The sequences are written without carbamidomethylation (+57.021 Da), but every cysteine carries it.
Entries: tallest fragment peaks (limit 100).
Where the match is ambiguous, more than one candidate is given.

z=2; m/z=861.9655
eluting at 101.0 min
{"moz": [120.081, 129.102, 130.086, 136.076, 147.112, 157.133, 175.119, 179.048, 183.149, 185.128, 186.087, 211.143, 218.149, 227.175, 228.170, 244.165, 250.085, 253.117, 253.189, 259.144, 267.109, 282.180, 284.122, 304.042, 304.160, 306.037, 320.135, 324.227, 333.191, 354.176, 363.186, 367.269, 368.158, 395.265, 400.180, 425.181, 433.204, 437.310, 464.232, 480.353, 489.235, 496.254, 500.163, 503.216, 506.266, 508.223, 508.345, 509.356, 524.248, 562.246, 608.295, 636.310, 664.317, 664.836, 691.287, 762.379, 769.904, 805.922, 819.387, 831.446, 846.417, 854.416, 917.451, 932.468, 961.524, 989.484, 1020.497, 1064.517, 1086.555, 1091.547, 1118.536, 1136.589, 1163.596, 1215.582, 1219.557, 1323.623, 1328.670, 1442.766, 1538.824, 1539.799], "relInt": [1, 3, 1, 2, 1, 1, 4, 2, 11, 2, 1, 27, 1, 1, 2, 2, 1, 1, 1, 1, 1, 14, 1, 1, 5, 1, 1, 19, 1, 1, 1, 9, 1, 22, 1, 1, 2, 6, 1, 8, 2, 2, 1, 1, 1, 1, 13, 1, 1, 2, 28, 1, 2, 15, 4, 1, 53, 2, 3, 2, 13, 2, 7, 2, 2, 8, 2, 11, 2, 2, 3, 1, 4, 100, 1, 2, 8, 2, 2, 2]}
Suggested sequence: LAPLLPEGIKEEEER
Estimated confidence: near certain
Close rivals: none close
Modifications: none | Error: -2.0 ppm | Intensity explained: 76% | Cleavages seen: 13 of 14 | Protein: Formin-binding protein 4 (FNBP4, Q8N3X1) | Location: 326-340 | Protein's organism: Homo sapiens | Residues whose order the peaks leave open: L1-A2
Interpreted peaks: y10 1215.582; y13 2+ 769.904; y10 2+ 608.295; internal PL 211.143; b4 395.265; internal PLL 324.227; y11 2+ 664.836; b3 282.180; b5 508.345; internal PL-CO 183.149; a4 367.269; a5 480.353; y11 1328.670; y8 989.484; y2 304.160; y5 691.287; y1 175.119; y6 819.387; y9 1118.536; y4 562.246; y3 433.204; b2 185.128; y7 932.468; internal LL 227.175; internal PEG 284.122; a2 157.133

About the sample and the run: The biological source of the sample is Homo sapiens. The sample: strain: K562; treatment: none (nuclear proteome); extract: nuclear extract, FASP digest; method: label-free, SAX fractionation; fraction: SAX pH 6. Tandem mass spectra were obtained by HCD.